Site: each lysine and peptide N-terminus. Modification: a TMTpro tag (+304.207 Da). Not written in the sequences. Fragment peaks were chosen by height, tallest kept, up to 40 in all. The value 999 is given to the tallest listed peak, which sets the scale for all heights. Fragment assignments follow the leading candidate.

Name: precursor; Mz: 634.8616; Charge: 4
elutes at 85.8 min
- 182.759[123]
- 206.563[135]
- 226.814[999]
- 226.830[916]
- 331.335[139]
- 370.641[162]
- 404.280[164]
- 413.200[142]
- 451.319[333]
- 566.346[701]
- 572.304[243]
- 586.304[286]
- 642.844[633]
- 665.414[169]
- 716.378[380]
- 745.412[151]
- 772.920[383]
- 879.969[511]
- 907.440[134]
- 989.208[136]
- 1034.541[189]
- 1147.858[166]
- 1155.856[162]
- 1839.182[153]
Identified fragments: 451.319 [y1 +K]; 566.346 [y2 +D]; 665.414 [y3 +V]; 404.280 [b1 +V]; 1034.541 [b8]; 586.304 [b9^2 +H]; 642.844 [b10^2 +L]; 716.378 [b11^2 +F]; 772.920 [b12^2 +L]; 879.969 [b14^2 +VD]
Possible identities:
- VVSGGTDNHLFLVDLVDK	very strong, 99%
PTMs: only the fixed ones
Mass error: -0.8 ppm
Observed mass: 2535.417 Da
Stretches of unproven order: V2-N8, V13-D14

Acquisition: Protein digestion was performed with trypsin. Acquisition instrument: Orbitrap Fusion Lumos.